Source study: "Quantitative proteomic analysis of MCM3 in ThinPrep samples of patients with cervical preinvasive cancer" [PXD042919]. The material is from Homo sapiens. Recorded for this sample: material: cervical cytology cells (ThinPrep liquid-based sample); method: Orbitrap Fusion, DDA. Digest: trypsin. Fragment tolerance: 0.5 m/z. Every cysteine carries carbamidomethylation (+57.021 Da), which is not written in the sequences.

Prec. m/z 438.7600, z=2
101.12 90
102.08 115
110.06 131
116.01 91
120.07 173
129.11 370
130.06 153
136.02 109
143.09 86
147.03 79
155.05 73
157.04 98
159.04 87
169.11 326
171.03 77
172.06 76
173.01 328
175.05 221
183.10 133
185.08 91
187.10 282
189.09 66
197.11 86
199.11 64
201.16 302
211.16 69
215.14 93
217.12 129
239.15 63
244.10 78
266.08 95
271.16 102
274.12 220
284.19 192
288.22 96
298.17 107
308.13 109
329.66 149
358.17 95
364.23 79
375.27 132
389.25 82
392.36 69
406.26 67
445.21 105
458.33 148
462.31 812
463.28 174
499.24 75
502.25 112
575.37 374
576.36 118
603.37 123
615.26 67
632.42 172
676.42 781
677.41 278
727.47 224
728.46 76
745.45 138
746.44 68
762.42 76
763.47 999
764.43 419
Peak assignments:
189.09 y(1)
288.22 y(2)
375.27 y(3)
462.31 y(4)
575.37 y(5)
676.42 y(6)
763.47 y(7)
201.16 b(2)
502.25 b(5)
271.16 y(2)-NH3
745.45 y(7)-H2O
183.10 b(2)-H2O
284.19 b(3)-H2O
274.12 a(3)
463.28 y(4) isotope
576.36 y(5) isotope
677.41 y(6) isotope
764.43 y(7) isotope
Call: ISTISSVR[+14.0157]
Conf.: 0.90
Theoretical neutral mass: 875.5076 Da
Species: Homo sapiens
Observed mass: 875.505 Da